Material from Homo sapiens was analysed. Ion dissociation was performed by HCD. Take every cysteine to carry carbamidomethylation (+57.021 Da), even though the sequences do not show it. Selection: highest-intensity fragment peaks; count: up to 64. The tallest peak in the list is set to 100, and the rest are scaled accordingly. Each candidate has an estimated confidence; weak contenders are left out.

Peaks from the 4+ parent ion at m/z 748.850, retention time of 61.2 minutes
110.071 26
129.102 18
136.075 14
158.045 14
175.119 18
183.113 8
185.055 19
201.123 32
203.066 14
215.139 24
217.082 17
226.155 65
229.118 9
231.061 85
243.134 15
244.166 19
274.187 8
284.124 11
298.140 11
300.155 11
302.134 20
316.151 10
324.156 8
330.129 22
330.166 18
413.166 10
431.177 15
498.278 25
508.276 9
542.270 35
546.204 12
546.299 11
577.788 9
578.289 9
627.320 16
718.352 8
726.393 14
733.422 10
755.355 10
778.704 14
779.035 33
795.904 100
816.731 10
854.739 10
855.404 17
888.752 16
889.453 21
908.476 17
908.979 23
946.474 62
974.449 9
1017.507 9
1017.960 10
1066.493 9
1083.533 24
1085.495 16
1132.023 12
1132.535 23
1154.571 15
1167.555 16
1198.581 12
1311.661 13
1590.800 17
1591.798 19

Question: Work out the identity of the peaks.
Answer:
mz,ion
110.07,immonium H
136.08,immonium Y
175.12,y1
183.11,internal VT-H2O
201.12,internal VT
203.07,a2
215.14,internal EI-CO
217.08,internal TD
226.16,internal PK
229.12,internal DI
231.06,b2
243.13,internal EI
274.19,y2
298.14,internal DVT-H2O
300.16,internal DIA
302.13,a3
316.15,internal DVT
324.16,internal PPE
330.13,b3
330.17,internal TDI
413.17,b4-H2O
431.18,b4
498.28,y4
508.28,internal PPEIA
542.27,y9++
546.20,b5
577.79,y10++
578.29,y10++ isotope
627.32,y5
726.39,y6
778.70,y21+++
779.04,y21+++ isotope
795.90,y14++
854.74,y23+++
889.45,y7
908.48,y16++
908.98,y16++ isotope
946.47,y8
1083.53,y9
1132.02,y20++
1154.57,y10
1167.56,y21++
1590.80,y14
1591.80,y14 isotope

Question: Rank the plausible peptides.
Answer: N(+0.98)DVTDIADDGCPKPPEIAHGYVEHSVR (high, 99%)

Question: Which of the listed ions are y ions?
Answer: y1, y2, y4, y5, y6, y7, y8, y9, y10, y14, y16, y20, y21 and y23.